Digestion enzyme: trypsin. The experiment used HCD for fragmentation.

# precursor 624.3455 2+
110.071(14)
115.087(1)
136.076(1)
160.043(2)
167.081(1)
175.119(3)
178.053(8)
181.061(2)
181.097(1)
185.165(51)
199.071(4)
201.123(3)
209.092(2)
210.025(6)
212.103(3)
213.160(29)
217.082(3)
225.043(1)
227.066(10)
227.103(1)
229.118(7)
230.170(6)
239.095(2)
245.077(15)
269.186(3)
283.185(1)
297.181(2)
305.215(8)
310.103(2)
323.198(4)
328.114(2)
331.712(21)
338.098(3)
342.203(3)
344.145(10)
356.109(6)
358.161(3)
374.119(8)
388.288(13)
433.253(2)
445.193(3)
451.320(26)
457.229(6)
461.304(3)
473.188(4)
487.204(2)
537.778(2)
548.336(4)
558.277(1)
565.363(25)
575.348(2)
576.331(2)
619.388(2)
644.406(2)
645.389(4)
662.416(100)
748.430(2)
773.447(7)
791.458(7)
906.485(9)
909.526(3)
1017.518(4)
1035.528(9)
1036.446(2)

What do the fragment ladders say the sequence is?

The 2+ precursor at m/z 624.3455 corresponds to a neutral mass of 1246.676 Da.

Here is the y series, read from the C-terminus and starting from water plus a proton (19.018):
y1 451.320: +432.302 = K(+304.21)
y2 565.363: +114.043 = N
y3 662.416: +97.053 = P
y4 791.458: +129.042 = E
y5 906.485: +115.027 = D
y6 1035.528: +129.043 = E
Last y ion to MH+: 212.16 = tentatively L/I + V, order unknown

b fragments, read from the N-terminus, starting with one proton (1.007):
b2 213.160: +212.153 = tentatively L/I + V, order unknown
b3 342.203: +129.043 = E
b4 457.229: +115.026 = D

Sequence with mass gaps: [gap 212.153]EDEPNK(tmtpro).

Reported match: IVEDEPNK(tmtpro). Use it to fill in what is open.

The gap of 212.153 is IV, calculated 212.152.
Total: 1246.673 Da calculated, 1246.676 Da from the precursor.

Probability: 99%
Fragment assignments: a2 185.17 | int. VE-CO 201.12 | int. EP-H2O 209.09 | int. PN 212.10 | b2 213.16 | int. ED-CO 217.08 | int. ED-H2O 227.07 | int. EP 227.10 | int. VE 229.12 | int. ED 245.08 | intact tag 305.22 | b3 342.20 | int. VED 344.15 | int. EDE-H2O 356.11 | int. EDE 374.12 | y1 451.32 | b4 457.23 | int. VEDE 473.19 | y2-NH3 548.34 | y2 565.36 | y3-H2O 644.41 | y3-NH3 645.39 | y3 662.42 | y4-H2O 773.45 | y4 791.46 | y5 906.49 | y6-H2O 1017.52 | y6 1035.53